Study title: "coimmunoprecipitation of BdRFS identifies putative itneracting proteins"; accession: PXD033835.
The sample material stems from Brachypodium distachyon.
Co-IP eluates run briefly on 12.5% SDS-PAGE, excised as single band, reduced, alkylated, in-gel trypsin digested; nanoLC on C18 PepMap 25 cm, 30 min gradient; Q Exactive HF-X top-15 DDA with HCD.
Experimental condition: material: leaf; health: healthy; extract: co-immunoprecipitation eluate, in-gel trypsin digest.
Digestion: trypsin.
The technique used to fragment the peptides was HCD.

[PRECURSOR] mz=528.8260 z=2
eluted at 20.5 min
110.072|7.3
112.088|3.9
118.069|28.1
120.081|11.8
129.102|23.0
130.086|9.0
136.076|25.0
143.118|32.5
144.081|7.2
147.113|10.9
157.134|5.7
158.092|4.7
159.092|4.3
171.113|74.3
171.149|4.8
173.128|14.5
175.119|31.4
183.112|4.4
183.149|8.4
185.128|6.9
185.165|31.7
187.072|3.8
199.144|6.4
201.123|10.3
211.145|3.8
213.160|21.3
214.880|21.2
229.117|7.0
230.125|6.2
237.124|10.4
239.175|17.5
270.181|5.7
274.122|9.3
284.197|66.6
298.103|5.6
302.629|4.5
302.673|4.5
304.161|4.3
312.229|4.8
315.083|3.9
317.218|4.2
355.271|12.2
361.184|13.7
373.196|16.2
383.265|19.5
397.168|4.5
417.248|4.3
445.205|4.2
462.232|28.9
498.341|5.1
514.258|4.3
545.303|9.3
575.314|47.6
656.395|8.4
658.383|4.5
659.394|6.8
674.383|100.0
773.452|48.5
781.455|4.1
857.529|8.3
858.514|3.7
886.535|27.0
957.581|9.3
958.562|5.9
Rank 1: VALVVLTGER
ID confidence: 99%
Mods: none
Error: +3.4 ppm
Protein's organism: Brachypodium distachyon
Neutral mass: 1055.637 Da
Order not shown by the fragments: none
Interpreted peaks: {"y6+": 674.383, "b2+": 171.113, "b3+": 284.197, "y7+": 773.452, "y5+": 575.314, "a2+": 143.118, "internal LV-CO": 185.165, "y1+": 175.119, "y4+": 462.232, "y8+": 886.535, "internal LV": 213.160, "b4+": 383.265, "y3+": 361.184, "a4+": 355.271, "y9+": 957.581, "internal AL": 185.128, "internal VV": 199.144, "internal AL-CO": 157.134, "internal VV-CO": 171.149, "internal LVV": 312.229, "y1-NH3+": 158.092, "y2+": 304.161, "y4-NH3+": 445.205, "R-NH3 immonium": 112.088, "internal GE": 187.072}